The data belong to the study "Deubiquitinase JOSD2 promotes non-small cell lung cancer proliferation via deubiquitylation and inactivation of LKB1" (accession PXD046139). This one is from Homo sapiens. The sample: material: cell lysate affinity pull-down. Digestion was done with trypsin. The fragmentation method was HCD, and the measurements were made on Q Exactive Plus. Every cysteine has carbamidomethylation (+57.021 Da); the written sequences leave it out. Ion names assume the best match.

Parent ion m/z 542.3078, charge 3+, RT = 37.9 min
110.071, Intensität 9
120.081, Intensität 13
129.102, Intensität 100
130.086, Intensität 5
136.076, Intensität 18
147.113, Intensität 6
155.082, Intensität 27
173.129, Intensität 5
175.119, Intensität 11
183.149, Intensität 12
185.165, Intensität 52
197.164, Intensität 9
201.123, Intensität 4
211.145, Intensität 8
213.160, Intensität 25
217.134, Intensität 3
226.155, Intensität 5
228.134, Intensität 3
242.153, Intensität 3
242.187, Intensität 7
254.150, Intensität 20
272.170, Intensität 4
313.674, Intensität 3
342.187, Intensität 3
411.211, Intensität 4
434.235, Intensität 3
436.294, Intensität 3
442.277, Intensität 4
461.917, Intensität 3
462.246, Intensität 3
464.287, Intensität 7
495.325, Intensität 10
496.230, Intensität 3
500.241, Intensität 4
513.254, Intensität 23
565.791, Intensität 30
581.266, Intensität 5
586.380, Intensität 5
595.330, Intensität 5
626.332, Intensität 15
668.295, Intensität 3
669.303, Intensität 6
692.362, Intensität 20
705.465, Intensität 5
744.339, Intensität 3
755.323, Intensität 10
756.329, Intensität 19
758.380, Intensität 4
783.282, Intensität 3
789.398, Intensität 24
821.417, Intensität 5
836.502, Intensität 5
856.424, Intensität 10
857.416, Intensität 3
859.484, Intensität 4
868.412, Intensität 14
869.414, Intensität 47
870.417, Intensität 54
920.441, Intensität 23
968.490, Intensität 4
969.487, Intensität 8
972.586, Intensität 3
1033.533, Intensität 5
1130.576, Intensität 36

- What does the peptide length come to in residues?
  14 residues.

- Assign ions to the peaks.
  110.071,imm H
136.076,imm Y
175.119,y1
242.187,b2
254.150,int(PGV)
313.674,y5(2+)
464.287,int(PGVPI)
495.325,b5
496.230,y4-NH3
513.254,y4
565.791,y9(2+)
595.330,int(PGVPIM)
626.332,y5
692.362,y12(2+)
705.465,b7
789.398,y6
836.502,b8
920.441,y7
1033.533,y8
1130.576,y9

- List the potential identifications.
  KIPGVPIMYISNHR
Estimated probability: 90%
Lower-ranked matches: -

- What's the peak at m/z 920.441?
  At m/z 920.441: y7, corresponding to the last 7 residues (MYISNHR), charge 1+.